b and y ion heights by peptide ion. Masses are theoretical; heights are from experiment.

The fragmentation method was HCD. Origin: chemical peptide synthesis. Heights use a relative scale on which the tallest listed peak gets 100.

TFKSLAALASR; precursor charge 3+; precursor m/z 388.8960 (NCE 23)
167.098	2	y3++
175.119	5	y1
223.640	17	y4++
249.123	4	b2
259.158	5	y5++
262.151	19	y2
289.171	1	b5++
294.677	1	y6++
324.689	5	b6++
333.188	100	y3
360.208	6	b7++
377.218	1	b3
416.750	2	b8++
446.272	50	y4
452.269	1	b9++
458.782	10	y9++
464.250	1	b4
517.309	31	y5
532.317	5	y10++
577.334	6	b5
588.346	5	y6
648.372	20	b6
719.409	37	b7
788.462	2	y8
832.493	2	b8

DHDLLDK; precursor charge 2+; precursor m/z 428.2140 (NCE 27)
147.113	53	y1
253.093	100	b2
262.140	42	y2
368.120	47	b3
370.701	76	y6++
375.224	14	y3
481.204	49	b4
488.308	18	y4
594.288	28	b5
603.335	78	y5
709.315	33	b6
740.394	1	y6

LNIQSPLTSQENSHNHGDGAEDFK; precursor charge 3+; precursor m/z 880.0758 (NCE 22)
147.113	1	y1
228.134	91	b2
294.181	14	y2
341.218	32	b3
409.208	2	y3
469.277	19	b4
556.309	21	b5
666.309	7	y6
714.300	2	y13++
766.446	1	b7
778.822	1	y14++
838.358	3	y8
842.851	2	y15++
867.493	1	b8
886.367	13	y16++
936.891	11	y17++
975.417	2	y9
986.959	1	b18++
993.433	5	y18++
1041.959	100	y19++
1085.475	94	y20++
1149.505	41	y21++
1173.023	7	b22++
1206.047	23	y22++
1263.068	3	y23++

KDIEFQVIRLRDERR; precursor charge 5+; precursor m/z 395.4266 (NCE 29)
166.114	4	y2++
175.119	49	y1
230.635	94	y3++
244.129	8	b2
288.148	2	y4++
331.220	2	y2
334.197	2	y7+++
357.213	12	b3
371.892	6	y8+++
377.217	4	b9+++
404.914	22	y9+++
422.741	2	y6++
447.600	30	y10+++
460.263	7	y3
486.256	10	b4
487.271	2	b8++
496.623	52	y11+++
505.288	9	b12+++
539.638	100	y12+++
557.334	5	y8++
565.322	9	b9++
577.332	4	y13+++
633.324	3	b5

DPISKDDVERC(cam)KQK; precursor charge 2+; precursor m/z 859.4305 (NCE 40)
147.113	16	y1
213.087	100	b2
326.171	31	b3
656.325	17	b6
696.849	44	y11++
719.398	26	y5
801.917	38	y13++
947.509	49	y7
1062.536	52	y8
1177.563	64	y9
1392.690	39	y11

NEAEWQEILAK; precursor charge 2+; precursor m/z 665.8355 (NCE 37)
147.113	26	y1
218.150	40	y2
244.093	100	b2
315.130	47	b3
331.234	41	y3
444.318	25	y4
573.361	20	y5
630.252	2	b5
701.419	14	y6
887.499	16	y7
1016.541	7	y8
1087.578	8	y9

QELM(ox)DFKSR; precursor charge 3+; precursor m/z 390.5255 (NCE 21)
175.119	1	y1
195.627	1	y3++
258.108	1	b2
262.151	12	y2
269.161	89	y4++
326.674	24	y5++
390.246	10	y3
400.192	76	y6++
456.734	100	y7++
521.255	14	y8++
537.314	4	y4
633.255	3	b5
652.341	6	y5
799.377	1	y6

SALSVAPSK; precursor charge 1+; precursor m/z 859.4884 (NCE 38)
147.113	19	y1
159.076	21	b2
234.145	42	y2
272.160	28	b3
331.198	100	y3
359.193	26	b4
402.235	37	y4
458.261	3	b5
501.303	4	y5
529.298	1	b6
588.335	4	y6
701.419	1	y7

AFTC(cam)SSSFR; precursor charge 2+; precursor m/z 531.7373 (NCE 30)
175.119	13	y1
219.113	42	b2
320.160	9	b3
322.187	3	y2
372.161	4	y6++
409.219	8	y3
422.685	11	y7++
496.251	24	y4
583.283	86	y5
743.314	76	y6
844.362	100	y7

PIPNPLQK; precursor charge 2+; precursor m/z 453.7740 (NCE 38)
147.113	13	y1
211.144	38	b2
243.158	1	y4++
275.171	21	y2
348.706	12	y6++
388.255	9	y3
422.240	20	b4
485.308	100	y4
519.293	1	b5
599.351	14	y5
696.404	59	y6
809.488	2	y7